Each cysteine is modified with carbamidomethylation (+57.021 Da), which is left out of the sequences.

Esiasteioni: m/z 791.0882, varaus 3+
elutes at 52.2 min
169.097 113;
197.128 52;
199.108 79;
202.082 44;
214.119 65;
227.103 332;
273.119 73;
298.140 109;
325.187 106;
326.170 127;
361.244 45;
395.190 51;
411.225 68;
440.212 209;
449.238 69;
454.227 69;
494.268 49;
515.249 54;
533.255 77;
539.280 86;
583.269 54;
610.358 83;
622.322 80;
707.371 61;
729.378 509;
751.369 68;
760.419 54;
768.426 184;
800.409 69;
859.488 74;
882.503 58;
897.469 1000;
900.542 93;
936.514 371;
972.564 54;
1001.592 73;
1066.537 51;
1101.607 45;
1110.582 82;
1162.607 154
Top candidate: KAPEAISAPAPEVNVPAPVQEEK
Match probability: 90%
Molecular formula: C105H171N27O35
Mass error: -0.1 ppm
Matched intensity: 83%
Protein match: FHA domain-containing protein (DPMN_065973, A0A9D3YWY0)
Protein's organism: Dreissena polymorpha
Measured neutral mass: 2370.243 Da
Fragment matches: 897.469 [y8]; 729.378 [y6]; 936.514 [b10]; 227.103 [internal-PE]; 440.212 [internal-PEVN]; 768.426 [b8]; 1162.607 [b12]; 326.170 [internal-PEV]; 169.097 [internal-AP]; 298.140 [internal-APE]; 325.187 [internal-PVQ]; 539.280 [internal-PEVNV]; 610.358 [b6]; 1110.582 [y10]; 622.322 [internal-PAPVQE]; 199.108 [internal-PE-CO]; 533.255 [y4]; 454.227 [internal-PVQE]; 800.409 [y7]; 449.238 [y8^2+]; 411.225 [internal-PEAI]; 214.119 [internal-VN]; 583.269 [internal-PVQEE]; 515.249 [y4-H2O]; 197.128 [internal-VP]; 395.190 [internal-PAPE]

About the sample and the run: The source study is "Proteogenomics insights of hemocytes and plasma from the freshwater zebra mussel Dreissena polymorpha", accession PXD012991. Taxon: Dreissena polymorpha. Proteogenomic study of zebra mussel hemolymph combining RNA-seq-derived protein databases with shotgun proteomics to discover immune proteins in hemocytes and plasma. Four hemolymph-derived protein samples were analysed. The peptides come from proteins digested with trypsin. The instrument in this experiment was Q Exactive.